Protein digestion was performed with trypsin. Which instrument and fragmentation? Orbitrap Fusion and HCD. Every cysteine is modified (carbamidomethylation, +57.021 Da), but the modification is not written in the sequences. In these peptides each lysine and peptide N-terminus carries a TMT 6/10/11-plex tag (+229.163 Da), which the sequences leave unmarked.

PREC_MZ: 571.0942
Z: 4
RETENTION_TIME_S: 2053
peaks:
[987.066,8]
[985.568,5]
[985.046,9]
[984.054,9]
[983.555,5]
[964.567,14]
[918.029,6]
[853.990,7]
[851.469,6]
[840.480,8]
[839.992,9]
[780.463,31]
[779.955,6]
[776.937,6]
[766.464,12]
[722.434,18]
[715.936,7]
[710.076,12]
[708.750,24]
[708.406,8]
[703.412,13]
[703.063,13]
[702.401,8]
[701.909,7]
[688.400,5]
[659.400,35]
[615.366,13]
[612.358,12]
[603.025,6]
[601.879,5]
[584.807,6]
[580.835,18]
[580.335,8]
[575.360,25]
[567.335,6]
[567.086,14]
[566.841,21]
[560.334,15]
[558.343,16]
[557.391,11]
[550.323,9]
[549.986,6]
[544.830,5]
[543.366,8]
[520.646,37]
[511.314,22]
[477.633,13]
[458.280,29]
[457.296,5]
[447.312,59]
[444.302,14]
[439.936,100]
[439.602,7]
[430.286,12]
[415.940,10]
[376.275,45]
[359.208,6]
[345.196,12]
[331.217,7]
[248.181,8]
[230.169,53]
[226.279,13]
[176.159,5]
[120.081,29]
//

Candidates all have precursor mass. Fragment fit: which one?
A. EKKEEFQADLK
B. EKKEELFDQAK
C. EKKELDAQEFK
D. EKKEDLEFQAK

Candidate D, EKKEDLEFQAK. The b and y ions that match come to 3 for A, 7 for B, 6 for C and 16 for D.

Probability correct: 99%
Fragment annotation: 439.936 = b5+++, 447.312 = y2+, 230.169 = whole tag, 376.275 = y1+, 520.646 = b7+++, 659.400 = b5++, 780.463 = b7++, 120.081 = immonium F, 566.841 = precursor-NH3++++, 722.434 = y4+, 558.343 = y3-NH3+, 964.567 = y6+, 477.633 = b6+++, 430.286 = y2-NH3+, 612.358 = b9+++, 331.217 = a1+, 715.936 = b6++, 853.990 = b8++, 918.029 = b9++, 359.208 = b1+, 851.469 = y5+, 601.879 = b4++